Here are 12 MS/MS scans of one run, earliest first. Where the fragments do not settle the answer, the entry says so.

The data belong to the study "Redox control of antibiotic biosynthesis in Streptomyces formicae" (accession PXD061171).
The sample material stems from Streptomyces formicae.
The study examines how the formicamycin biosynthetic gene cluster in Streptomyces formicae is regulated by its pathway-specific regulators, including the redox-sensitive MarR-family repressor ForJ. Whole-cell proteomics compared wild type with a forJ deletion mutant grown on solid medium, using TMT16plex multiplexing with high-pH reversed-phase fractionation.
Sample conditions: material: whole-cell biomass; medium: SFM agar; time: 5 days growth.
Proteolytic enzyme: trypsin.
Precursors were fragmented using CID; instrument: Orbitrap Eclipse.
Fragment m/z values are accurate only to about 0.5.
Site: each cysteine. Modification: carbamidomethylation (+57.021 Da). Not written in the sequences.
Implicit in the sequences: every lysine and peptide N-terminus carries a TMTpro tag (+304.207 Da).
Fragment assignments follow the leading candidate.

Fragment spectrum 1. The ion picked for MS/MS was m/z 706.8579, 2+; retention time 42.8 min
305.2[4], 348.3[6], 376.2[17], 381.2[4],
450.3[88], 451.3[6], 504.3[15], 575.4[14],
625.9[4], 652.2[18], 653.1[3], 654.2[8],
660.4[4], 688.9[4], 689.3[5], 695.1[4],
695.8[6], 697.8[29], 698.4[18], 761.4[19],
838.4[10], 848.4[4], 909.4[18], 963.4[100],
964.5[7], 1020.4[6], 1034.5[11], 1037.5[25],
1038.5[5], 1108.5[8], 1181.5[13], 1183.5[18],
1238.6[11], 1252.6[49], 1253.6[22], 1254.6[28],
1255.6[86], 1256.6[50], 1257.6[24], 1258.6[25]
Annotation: b7 = 963.4, y4 = 450.3, prec-H2O++ = 697.8, y10 = 1037.5, b5 = 761.4, y6 = 652.2, y9 = 909.4, b1 = 376.2, b2 = 504.3, b3 = 575.4, b9 = 1181.5, b10 = 1238.6, b8 = 1034.5, y8 = 838.4, b7 M+1 = 964.5, y10-NH3 = 1020.4, y4 M+1 = 451.3, a1 = 348.3, y10 M+1 = 1038.5, b6 = 848.4, y6 M+1 = 653.1
Interpretation: AQAGESDAFGR (prob. 99%)
Calculated mass: 1411.7016 Da

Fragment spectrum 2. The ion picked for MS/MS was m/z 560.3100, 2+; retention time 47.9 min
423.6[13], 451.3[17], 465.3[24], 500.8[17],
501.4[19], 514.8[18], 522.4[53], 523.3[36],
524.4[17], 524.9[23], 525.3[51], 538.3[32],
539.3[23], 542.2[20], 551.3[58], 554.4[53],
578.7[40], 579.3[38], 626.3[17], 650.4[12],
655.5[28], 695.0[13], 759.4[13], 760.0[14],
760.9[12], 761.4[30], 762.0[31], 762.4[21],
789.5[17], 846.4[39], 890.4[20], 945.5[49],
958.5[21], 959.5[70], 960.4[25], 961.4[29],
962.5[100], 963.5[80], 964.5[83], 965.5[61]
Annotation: prec-H2O++ = 551.3, b2 = 525.3, b6 = 945.5, b5 = 846.4, b4 = 789.5, b3 = 626.3
Interpretation: GYTYGVR (prob. 98%)
Calculated mass: 1118.6045 Da

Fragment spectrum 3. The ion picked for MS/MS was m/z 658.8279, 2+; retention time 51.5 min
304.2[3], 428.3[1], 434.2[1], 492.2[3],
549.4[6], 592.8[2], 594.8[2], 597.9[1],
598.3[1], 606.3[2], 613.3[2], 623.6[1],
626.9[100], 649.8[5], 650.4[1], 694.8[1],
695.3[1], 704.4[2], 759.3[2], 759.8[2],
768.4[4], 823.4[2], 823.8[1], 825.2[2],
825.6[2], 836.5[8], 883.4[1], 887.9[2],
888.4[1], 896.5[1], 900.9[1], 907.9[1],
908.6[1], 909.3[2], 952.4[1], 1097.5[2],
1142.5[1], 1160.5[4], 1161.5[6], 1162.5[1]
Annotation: b2 = 549.4, prec-H2O++ = 649.8, y6 = 768.4, y4 = 492.2, b4 = 825.6
Interpretation: EDFEAM(+15.99)VR (prob. 90%)
Calculated mass: 1315.6403 Da

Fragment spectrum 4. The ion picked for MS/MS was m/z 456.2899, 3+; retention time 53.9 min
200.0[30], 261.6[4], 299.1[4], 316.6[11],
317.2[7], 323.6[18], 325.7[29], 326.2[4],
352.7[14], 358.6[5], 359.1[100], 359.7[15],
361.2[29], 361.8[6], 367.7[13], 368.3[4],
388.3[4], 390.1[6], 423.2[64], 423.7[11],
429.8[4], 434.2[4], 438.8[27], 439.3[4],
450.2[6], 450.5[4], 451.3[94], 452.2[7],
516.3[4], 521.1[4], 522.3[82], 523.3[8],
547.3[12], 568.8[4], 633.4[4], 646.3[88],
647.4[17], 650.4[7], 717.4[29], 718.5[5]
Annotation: b4++ = 359.1, y1 = 451.3, b3 = 646.3, y2 = 522.3, b5++ = 423.2, b4 = 717.4, y3++ = 325.7, y4++ = 361.2, b3++ = 323.6, b3 M+1 = 647.4, y4-NH3++ or y4-H2O++ = 352.7, b2 = 547.3, y2 M+1 = 523.3, y3 = 650.4, y1 M+1 = 452.2, b4 M+1 = 718.5, y2++ = 261.6, y3-NH3 = 633.4
Interpretation: EIVAQAK (prob. 99%)
Calculated mass: 1365.8477 Da

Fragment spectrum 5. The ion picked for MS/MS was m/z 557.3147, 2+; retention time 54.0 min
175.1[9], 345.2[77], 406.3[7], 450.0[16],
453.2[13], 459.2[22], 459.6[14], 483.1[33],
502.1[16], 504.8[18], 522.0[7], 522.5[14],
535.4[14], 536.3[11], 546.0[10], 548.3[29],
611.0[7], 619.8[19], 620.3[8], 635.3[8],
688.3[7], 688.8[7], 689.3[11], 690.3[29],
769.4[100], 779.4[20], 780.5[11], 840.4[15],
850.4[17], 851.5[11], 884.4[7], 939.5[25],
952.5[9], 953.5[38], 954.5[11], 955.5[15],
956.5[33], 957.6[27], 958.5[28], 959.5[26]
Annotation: b4 = 769.4, y3 = 345.2, y6-H2O = 690.3, prec-H2O++ = 548.3, b6 = 939.5, b5 = 840.4, b2-H2O = 535.4, y1 = 175.1, b1 = 406.3
Interpretation: TFTDAVR (prob. 75%); TFTDGLR (prob. 5%)

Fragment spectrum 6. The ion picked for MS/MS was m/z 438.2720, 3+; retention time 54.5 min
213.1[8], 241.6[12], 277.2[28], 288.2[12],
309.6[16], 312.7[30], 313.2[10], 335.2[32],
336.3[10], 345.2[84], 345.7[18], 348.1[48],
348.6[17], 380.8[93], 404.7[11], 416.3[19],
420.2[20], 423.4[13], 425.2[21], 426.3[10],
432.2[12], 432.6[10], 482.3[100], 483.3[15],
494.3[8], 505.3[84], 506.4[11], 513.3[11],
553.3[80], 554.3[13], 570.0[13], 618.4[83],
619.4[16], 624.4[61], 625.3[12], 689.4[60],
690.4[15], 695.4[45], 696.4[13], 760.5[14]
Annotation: y4 = 482.3, b5++ = 380.8, b2 = 505.3, b3 = 618.4, y5 = 553.3, y6 = 624.4, b4 = 689.4, y7++ = 348.1, y7 = 695.4, y6++ = 312.7, y5++ = 277.2, y3 = 425.2, b6++ = 416.3, b3 M+1 = 619.4, y4 M+1 = 483.3, b4 M+1 = 690.4, b5 = 760.5, b9++ = 570.0, y7 M+1 = 696.4, y5 M+1 = 554.3, prec-H2O+++ = 432.2, y2 = 288.2, y6 M+1 = 625.3, y4++ = 241.6, b8++ = 513.3, b2 M+1 = 506.4, y8++ = 404.7, y3++ = 213.1
Interpretation: TVIAAAGHIR (prob. 99%)
Calculated mass: 1311.7948 Da

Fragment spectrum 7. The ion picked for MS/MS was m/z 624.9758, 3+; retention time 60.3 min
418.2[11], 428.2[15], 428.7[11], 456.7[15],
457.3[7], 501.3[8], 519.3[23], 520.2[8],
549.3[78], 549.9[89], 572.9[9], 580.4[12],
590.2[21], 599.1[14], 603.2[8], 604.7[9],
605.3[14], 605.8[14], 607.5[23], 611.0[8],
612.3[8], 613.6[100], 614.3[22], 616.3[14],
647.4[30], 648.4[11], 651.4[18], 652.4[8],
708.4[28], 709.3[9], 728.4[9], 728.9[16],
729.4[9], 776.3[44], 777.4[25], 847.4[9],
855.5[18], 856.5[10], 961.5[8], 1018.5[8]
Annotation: b9++ = 613.6, b8++ = 549.3, y6 = 776.3, y5 = 647.4, b4 = 708.4, y6 M+1 = 777.4, y4 = 519.3, b3 = 651.4, b5 = 855.5, b11++ = 728.9, b2 = 580.4, y5 M+1 = 648.4, y3 = 418.2, b5 M+1 = 856.5, y7 = 847.4, b4 M+1 = 709.3, y9 = 1018.5, b3 M+1 = 652.4, y8 = 961.5, y4 M+1 = 520.2
Interpretation: QFAGFGNAEQTNER (prob. 99%)
Calculated mass: 1871.9087 Da

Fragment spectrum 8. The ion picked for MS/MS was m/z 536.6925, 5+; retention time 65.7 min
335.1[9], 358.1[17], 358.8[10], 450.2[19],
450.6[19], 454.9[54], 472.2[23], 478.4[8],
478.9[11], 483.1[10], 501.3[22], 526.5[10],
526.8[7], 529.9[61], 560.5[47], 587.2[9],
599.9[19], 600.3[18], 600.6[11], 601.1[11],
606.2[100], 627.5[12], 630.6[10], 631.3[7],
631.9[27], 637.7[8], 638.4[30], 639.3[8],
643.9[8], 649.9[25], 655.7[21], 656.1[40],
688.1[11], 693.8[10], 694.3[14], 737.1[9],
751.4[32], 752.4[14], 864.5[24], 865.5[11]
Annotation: y12+++ = 606.2, y11+++ = 560.5, b12+++ = 656.1, b4 = 751.4, b3 = 638.4, b5 = 864.5, y3 = 472.2, b6++ = 501.3, b4 M+1 = 752.4, b5 M+1 = 865.5, y2 = 335.1, y13+++ = 643.9, b3 M+1 = 639.3, y10+++ = 526.8
Interpretation: YVALIHTAKPFDNEHCR (prob. 99%)
Calculated mass: 2678.4248 Da

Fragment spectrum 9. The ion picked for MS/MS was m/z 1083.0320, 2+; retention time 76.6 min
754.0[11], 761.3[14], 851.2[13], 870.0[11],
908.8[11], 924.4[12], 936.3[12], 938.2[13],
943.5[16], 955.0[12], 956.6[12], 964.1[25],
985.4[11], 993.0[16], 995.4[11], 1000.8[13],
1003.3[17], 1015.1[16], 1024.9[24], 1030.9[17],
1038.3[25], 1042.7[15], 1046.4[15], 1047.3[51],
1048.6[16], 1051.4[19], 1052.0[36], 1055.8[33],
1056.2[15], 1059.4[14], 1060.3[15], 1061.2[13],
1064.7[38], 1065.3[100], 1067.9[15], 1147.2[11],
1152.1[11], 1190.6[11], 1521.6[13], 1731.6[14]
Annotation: y13++ = 761.3, y15 = 1731.6, y7 = 851.2, y13 = 1521.6
Interpretation: EPLPVDDEDLYDVDAR (prob. 60%)

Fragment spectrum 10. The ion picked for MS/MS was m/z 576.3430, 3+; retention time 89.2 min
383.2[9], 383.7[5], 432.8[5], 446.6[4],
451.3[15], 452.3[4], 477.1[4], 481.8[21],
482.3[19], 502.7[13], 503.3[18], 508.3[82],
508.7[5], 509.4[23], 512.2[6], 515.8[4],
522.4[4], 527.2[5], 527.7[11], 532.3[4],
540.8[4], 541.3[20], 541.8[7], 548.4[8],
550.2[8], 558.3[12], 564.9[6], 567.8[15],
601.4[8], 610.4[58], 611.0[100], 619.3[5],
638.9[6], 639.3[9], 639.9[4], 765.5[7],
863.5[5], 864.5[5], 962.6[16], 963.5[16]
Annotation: y2 = 508.3, b8++ = 610.4, b6++ = 481.8, b6 = 962.6, y1 = 451.3, y4++ = 383.2, b9++ = 639.3, b3-H2O or b8-H2O++ = 601.4, y4 = 765.5, b5 = 863.5, b3 = 619.3, b2 = 532.3, y1 M+1 = 452.3
Interpretation: NLSPFVWAGK (prob. 99%)
Calculated mass: 1726.0063 Da

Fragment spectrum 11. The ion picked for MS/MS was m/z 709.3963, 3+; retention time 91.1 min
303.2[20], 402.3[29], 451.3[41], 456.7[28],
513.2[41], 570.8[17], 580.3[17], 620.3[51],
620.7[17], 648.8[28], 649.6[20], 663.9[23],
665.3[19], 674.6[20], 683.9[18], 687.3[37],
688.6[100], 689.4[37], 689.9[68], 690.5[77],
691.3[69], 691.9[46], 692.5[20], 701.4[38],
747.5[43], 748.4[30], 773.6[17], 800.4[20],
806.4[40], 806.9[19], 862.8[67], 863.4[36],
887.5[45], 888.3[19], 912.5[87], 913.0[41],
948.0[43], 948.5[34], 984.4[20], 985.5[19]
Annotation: b15++ = 862.8, b10++ = 620.3, y9 = 887.5, b17++ = 948.0, b16++ = 913.0, b14++ = 806.4, y7 = 701.4, b4 = 687.3, y4 = 402.3, b7++ = 456.7, b11++ = 663.9, y8 = 800.4, y3 = 303.2, y9 M+1 = 888.3, b9++ = 570.8
Interpretation: APVDPAGLDVSVDALVAGR (prob. 90%)
Calculated mass: 2125.1704 Da

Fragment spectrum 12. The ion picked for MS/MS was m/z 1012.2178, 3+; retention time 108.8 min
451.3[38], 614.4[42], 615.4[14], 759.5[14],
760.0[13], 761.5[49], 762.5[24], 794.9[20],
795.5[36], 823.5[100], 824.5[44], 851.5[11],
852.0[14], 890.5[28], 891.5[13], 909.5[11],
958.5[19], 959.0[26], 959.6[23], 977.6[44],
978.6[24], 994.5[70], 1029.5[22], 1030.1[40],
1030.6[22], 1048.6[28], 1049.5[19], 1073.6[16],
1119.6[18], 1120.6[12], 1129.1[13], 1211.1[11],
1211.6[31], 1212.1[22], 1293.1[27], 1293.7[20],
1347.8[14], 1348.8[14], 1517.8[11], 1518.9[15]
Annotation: b5 = 823.5, b17++ = 994.5, y3 = 761.5, y5 or b7 = 977.6, b5 M+1 = 824.5, y2 = 614.4, y1 = 451.3, b21++ = 1211.6, y4 = 890.5, y6 = 1048.6, b16++ = 959.0, y3 M+1 = 762.5, b7-H2O or y5-H2O = 959.6, y16++ or b18++ = 1029.5, b13++ = 794.9, y6 M+1 = 1049.5, y7 = 1119.6, b19++ = 1073.6, y11++ or b12++ = 759.5, y2 M+1 = 615.4, b10 M+1 = 1348.8, b10 = 1347.8, y4 M+1 = 891.5, y7 M+1 = 1120.6, b15++ = 909.5, b14++ = 851.5, y11 or b12 = 1517.8
Interpretation: QAGYVPGEQIGLALDVAASEFYK (prob. 90%)
Calculated mass: 3033.6308 Da